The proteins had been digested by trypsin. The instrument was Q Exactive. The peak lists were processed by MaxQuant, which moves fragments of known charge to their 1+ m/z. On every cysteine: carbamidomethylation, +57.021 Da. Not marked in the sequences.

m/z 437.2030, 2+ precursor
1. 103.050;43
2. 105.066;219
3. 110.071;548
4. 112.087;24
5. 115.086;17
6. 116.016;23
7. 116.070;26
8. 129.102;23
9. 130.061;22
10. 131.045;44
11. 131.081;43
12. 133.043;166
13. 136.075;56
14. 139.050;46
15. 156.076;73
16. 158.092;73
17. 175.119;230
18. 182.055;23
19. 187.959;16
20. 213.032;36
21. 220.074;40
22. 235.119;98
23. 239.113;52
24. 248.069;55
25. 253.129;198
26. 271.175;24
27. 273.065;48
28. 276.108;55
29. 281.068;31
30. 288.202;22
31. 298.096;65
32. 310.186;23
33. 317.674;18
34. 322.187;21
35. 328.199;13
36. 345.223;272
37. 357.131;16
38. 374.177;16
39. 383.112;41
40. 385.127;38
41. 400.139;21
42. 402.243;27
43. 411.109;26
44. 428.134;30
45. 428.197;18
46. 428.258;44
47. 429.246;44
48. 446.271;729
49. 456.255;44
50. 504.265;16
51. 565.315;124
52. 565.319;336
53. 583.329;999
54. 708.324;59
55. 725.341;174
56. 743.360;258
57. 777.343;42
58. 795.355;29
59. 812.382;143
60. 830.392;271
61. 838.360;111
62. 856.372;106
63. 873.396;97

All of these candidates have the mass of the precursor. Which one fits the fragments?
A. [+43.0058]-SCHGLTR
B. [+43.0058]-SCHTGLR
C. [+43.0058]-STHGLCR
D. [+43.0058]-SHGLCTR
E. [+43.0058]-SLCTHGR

B, i.e. [+43.0058]-SCHTGLR.

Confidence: 0.90
Explained peaks: a1+ 103.050, imm(H) 110.071, imm(R-NH3) 112.087, b1+ 131.045, imm(C(cam)) 133.043, y1-NH3+ 158.092, y1+ 175.119, HT internal 239.113, y2-NH3+ 271.175, b2-H2O+ 273.065, y2+ 288.202, CH internal 298.096, y3-NH3+ 328.199, y3+ 345.223, a3+ 400.139, b3+ 428.134, p-H2O++ 428.197, y4-H2O+ 428.258, y4-NH3+ 429.246, y4+ 446.271, y5-H2O+ 565.319, y5+ 583.329, y6+ 743.360, p+ 873.396